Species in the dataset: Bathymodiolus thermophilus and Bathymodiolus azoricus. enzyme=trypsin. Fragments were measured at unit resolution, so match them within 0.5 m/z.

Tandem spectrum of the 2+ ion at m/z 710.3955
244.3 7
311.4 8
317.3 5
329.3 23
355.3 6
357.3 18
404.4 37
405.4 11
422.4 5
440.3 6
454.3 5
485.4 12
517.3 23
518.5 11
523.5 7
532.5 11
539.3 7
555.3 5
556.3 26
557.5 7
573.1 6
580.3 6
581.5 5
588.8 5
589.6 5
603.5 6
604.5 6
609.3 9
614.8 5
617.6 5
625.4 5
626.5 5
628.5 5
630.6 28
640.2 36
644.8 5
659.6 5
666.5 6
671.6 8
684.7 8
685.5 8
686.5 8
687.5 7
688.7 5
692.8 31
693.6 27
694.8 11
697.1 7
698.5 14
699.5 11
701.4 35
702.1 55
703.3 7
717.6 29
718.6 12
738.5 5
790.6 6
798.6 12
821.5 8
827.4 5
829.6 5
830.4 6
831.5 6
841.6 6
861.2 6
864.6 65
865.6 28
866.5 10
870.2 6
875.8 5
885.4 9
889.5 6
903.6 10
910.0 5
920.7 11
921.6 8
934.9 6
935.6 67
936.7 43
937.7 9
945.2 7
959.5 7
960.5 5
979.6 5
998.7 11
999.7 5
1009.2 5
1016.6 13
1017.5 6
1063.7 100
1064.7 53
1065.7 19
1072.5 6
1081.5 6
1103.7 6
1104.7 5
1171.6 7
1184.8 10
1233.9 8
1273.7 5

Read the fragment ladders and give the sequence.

Precursor at m/z 710.3955 and 2+, hence neutral mass 1418.776 Da.

Start at 19.018 (water plus a proton) and follow the y series from the C-terminus:
y? 317.3: +298.3 = a gap of unknown composition
y? 404.4: +87.1 = S
y? 517.3: +112.9 = L/I
y? 630.6: +113.3 = L/I
y? 717.6: +87.0 = S
y? 864.6: +147.0 = F
y? 935.6: +71.0 = A
y? 1063.7: +128.1 = K/Q
y? 1233.9: +170.2 = a gap that fits A + V, or G + L/I (order open)
End of the y ladder to MH+: 185.9 = a gap that fits W, or A + D, or E + G, or S + V (order open)

b-ion ladder, read starting at the N-terminus, from a single proton (1.007):
b? 244.3: +243.3 = a gap that fits D + K/Q, or E + N, or G + W, or R + S (order open)
b? 357.3: +113.0 = L/I
b? 485.4: +128.1 = K/Q
b? 556.3: +70.9 = A
b? 703.3: +147.0 = F
b? 790.6: +87.3 = S
b? 903.6: +113.0 = L/I
b? 1016.6: +113.0 = L/I
b? 1103.7: +87.1 = S
b? 1273.7: +170.0 = a gap that fits A + V, or G + L/I (order open)
From the last b ion to the whole peptide (MH+ - H2O): 128.1 = K/Q

Given the precursor mass, the b ion at 244.3 and the y ion at 1233.9 break bonds that are 57.4 apart: G

Reading, N- to C-terminus: <185.9>GL(K/Q)AFSLLS<170.0>(K/Q) (unresolved stretches are given as masses). I and L are not distinguished.

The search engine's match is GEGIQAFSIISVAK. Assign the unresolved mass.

- GE: calculated 186.064, observed 185.9
- VA: calculated 170.106, observed 170.0
Calculated mass 1418.777 Da; observed 1418.776 Da.

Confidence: very high, 99%
Identified fragments: 244.3 is b3, 317.3 is y3, 329.3 is a4, 357.3 is b4, 404.4 is y4, 405.4 is y4 M+1, 485.4 is b5, 517.3 is y5, 532.5 is y10++, 539.3 is b6-NH3, 556.3 is b6, 557.5 is b6 M+1, 630.6 is y6, 686.5 is b7-NH3, 701.4 is p-H2O++, 703.3 is b7, 717.6 is y7, 718.6 is y7 M+1, 790.6 is b8, 864.6 is y8, 865.6 is y8 M+1, 885.4 is b9-H2O, 903.6 is b9, 935.6 is y9, 936.7 is y9 M+1, 998.7 is b10-H2O, 1016.6 is b10, 1017.5 is b10 M+1, 1063.7 is y10, 1064.7 is y10 M+1, 1103.7 is b11, 1184.8 is b12-H2O, 1233.9 is y12, 1273.7 is b13